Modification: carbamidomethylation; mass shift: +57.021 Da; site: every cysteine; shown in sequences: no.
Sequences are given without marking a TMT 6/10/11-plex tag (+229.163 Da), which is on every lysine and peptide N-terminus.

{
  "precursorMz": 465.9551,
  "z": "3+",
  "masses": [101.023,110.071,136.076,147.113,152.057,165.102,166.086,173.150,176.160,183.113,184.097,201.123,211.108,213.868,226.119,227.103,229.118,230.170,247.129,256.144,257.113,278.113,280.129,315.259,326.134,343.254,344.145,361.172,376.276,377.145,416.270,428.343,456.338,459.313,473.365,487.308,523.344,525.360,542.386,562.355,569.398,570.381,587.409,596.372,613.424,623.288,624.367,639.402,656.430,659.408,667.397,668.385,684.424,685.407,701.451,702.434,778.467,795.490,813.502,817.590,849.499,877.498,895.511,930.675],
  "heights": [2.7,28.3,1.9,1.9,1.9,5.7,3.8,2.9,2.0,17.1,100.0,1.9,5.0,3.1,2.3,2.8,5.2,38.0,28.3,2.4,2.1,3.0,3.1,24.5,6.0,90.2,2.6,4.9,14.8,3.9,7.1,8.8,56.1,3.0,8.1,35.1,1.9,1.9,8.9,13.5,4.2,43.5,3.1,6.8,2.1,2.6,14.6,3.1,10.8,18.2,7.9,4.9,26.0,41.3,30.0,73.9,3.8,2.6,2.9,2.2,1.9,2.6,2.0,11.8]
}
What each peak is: y1 (376.28) | y2 (562.36) | y3 (659.41) | b2 (416.27) | b3 (487.31) | b4 (624.37) | a3 (459.31) | a4 (596.37) | imm H (110.07) | tag ion (230.17)
Peptide call: SVAHLPWK - 0.99
Elemental formula: C61[13C]8H108N14[15N]2O14; Error: -0.4 ppm; Share of listed intensity explained: 20%; Measured neutral mass: 1394.843 Da

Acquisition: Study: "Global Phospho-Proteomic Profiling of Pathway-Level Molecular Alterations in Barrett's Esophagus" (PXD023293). In terms of species, the sample is from Homo sapiens. Experimental condition: material: esophageal biopsy; multiplexed: Barrett's esophagus, paired adjacent normal and non-Barrett's control biopsies. Proteins were digested with trypsin. The instrument in this experiment was Q Exactive HF-X. Peaks come from MaxQuant's processed lists, in which most multiply charged fragments are given as 1+.